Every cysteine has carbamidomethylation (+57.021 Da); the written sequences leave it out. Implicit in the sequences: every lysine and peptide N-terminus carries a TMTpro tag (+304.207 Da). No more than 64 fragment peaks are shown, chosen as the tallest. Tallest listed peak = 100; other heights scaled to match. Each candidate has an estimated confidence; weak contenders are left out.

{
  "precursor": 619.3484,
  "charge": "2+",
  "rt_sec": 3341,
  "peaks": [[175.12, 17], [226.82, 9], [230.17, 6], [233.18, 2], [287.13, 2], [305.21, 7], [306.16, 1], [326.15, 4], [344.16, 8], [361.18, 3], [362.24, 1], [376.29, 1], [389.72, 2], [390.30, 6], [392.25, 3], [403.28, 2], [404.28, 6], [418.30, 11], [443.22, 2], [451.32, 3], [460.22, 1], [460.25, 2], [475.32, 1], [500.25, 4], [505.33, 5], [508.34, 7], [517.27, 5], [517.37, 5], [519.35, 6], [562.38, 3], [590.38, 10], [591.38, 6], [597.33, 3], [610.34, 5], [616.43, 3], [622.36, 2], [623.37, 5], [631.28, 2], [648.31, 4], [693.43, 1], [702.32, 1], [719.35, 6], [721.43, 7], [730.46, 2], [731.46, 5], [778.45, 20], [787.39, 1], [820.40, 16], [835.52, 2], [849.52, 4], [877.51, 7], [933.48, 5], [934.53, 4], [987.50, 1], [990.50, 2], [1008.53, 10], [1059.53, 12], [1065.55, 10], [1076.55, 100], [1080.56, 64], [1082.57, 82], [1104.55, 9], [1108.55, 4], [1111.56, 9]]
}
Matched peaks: y1 +R (175.12), y3 +GE (361.18), y4 +V (460.25), y5 +G (517.27), y6 +M (648.31), y7 +A (719.35), y8 +T (820.40), b1 +L (418.30), b2 +T (519.35), b3 +A (590.38), b4 +M (721.43), b5 +G (778.45), b6 +V (877.51), b7 +G (934.53), y2-NH3 (287.13), y3-NH3 (344.16), y4-NH3 (443.22), y5-NH3 (500.25), y6-NH3 (631.28), y7-NH3 (702.32), a1 (390.30), a3 (562.38), a4 (693.43), a6 (849.52), parent-H2O++ (610.34), tag ion (305.21)
Leading candidate: LTAMGVGER (very high)
PTMs: only the fixed ones
Molecular formula: C46[13C]7H93N13[15N]2O16S
Theoretical neutral mass: 1236.6821 Da
Precursor mass error: +0.1 ppm
Intensity explained: 29%
Backbone bonds with an ion: 8 of 8
Precursor neutral mass: 1236.682 Da

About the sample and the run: enzyme=trypsin. Spectrometer: Orbitrap Fusion Lumos.